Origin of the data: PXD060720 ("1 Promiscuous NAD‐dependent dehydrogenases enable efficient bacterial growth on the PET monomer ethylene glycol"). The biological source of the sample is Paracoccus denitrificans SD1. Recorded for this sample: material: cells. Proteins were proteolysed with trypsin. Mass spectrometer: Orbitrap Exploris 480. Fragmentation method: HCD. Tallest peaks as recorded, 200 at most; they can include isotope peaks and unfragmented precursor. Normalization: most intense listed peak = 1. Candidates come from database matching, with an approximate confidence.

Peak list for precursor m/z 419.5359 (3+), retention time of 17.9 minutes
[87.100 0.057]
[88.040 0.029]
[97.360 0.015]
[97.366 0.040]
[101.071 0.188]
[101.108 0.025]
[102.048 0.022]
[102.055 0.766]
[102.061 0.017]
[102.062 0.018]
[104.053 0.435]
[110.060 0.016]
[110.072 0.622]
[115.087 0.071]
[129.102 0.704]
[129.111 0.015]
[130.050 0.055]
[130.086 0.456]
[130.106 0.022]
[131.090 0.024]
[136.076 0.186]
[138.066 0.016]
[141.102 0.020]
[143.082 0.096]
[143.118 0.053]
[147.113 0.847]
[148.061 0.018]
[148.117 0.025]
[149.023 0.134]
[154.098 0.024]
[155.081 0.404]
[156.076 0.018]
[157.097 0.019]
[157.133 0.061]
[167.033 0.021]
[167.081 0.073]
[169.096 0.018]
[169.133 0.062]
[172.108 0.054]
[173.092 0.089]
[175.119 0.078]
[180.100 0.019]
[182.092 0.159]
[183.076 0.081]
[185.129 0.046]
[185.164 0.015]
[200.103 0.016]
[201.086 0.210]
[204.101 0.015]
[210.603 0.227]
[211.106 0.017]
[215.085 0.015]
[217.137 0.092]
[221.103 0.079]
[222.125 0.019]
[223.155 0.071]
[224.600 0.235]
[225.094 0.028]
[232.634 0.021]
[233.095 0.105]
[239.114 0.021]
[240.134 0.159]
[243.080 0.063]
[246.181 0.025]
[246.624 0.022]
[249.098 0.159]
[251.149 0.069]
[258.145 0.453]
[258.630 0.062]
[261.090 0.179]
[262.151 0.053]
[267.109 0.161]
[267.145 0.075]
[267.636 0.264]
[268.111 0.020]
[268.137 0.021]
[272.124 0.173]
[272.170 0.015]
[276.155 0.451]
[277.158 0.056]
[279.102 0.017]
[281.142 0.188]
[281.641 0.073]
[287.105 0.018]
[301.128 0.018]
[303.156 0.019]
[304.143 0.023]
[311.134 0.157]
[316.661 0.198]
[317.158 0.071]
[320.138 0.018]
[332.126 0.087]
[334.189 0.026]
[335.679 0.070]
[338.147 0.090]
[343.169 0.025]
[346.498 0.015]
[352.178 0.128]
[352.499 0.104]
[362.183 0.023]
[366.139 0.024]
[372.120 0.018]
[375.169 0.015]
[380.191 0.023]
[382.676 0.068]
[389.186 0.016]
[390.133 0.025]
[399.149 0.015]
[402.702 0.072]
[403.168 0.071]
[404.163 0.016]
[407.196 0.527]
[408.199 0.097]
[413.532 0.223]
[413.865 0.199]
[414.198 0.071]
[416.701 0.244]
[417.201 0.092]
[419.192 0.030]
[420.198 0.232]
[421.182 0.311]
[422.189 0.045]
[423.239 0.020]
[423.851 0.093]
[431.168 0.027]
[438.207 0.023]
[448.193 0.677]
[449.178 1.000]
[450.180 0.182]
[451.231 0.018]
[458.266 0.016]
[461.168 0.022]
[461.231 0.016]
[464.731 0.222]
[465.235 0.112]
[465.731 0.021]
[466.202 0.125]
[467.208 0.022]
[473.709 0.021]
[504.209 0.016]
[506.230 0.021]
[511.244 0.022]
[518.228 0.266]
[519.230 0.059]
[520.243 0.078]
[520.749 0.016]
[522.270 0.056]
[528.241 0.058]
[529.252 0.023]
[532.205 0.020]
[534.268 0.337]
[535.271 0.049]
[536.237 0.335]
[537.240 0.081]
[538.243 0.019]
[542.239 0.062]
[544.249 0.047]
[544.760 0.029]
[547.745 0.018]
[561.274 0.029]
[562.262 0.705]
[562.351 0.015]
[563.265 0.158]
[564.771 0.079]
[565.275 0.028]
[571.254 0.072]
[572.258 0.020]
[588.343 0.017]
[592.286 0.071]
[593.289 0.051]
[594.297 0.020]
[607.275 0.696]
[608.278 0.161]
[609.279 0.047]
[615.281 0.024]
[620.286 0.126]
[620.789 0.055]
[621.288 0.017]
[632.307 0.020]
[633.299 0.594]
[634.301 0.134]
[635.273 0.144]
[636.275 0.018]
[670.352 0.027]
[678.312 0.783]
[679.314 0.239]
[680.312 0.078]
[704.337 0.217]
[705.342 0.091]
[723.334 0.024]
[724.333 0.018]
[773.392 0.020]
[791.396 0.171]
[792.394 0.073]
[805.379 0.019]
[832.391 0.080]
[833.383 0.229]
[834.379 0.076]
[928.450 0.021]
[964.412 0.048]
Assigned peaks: y1 +K 147.113, y2 +E 276.155, y3 +M 407.196, y3++ 204.101, y4 +E 536.237, y5 +A 607.275, y5++ 304.143, y6 +A 678.312, y7 +I 791.396, y8 +H 928.450, y8++ 464.731, y9++ +E 529.252, y10++ +A 564.771, b2 +QA 200.103, b4 +EH 466.202, y1-H2O 129.102, y1-NH3 130.086, y2-H2O 258.145, y3-H2O 389.186, y4-H2O 518.228, y7-H2O 773.392, y9-H2O++ 520.243, b2-H2O 182.092, b2-NH3 183.076, b3-H2O 311.134, b4-H2O 448.193, b4-NH3 449.178, b4-H2O++ 224.600, b4-NH3++ 225.094, b5-H2O 561.274, b5-NH3 562.262, b5-H2O++ 281.142, b6-NH3 633.299, b6-H2O++ 316.661, b7-NH3 704.337, b7-H2O++ 352.178, b8-H2O 832.391, b8-NH3 833.383, b8-H2O++ 416.701, b9-NH3 964.412, a1 101.071, a2 172.108, a4 438.207, prec-H2O+++ 413.532, int AA-CO 115.087, int AA 143.082, int IA-CO 157.133, int AE-CO 173.092, int IA 185.129, int AE 201.086, int HI-CO 223.155, int EM-CO 233.095, int EH-CO 239.114, int EM-H2O 243.080, int EH-H2O 249.098, int HI 251.149, int EM 261.090, int EH 267.109, int AAE 272.124, int AEH-H2O 320.138, int AEM 332.126, int AEH 338.147, int EHI-H2O 362.183, int EME-H2O 372.120, int EHI 380.191, int EME 390.133, int AAEM 403.168, int AEHI 451.231, int AEME 461.168, imm. K 101.108, imm. E 102.055, imm. M 104.053, imm. H 110.072, y1-NH3 13C 131.090, y1 13C 148.117, int EH 13C 268.111, y2 13C 277.158, b5-H2O++ 13C 281.641, y3 13C 408.199, prec-H2O+++ 13C 413.865, prec-H2O+++ 13C2 414.198, b8-H2O++ 13C 417.201, b4-NH3 13C 450.180, y8++ 13C 465.235, b4 13C 467.208, y4-H2O 13C 519.230, y9-H2O++ 13C 520.749, y4 13C 537.240, y4 13C2 538.243, b5-NH3 13C 563.265, y10++ 13C 565.275, y5 13C 608.278, y5 13C2 609.279, b6-NH3 13C 634.301, y6 13C 679.314, y6 13C2 680.312, b7-NH3 13C 705.342, y7 13C 792.394, b8-NH3 13C 834.379
Possible identities:
- QAEHIAAEMEK (secure)
Calculated monoisotopic mass: 1255.5867 Da | Precursor error: -0.6 ppm | Backbone bonds with an ion: 10 of 10 | Protein: Glucose-methanol-choline oxidoreductase (Pden_4710, A1BB77) | Position in protein: 513-523 | Precursor neutral mass: 1255.586 Da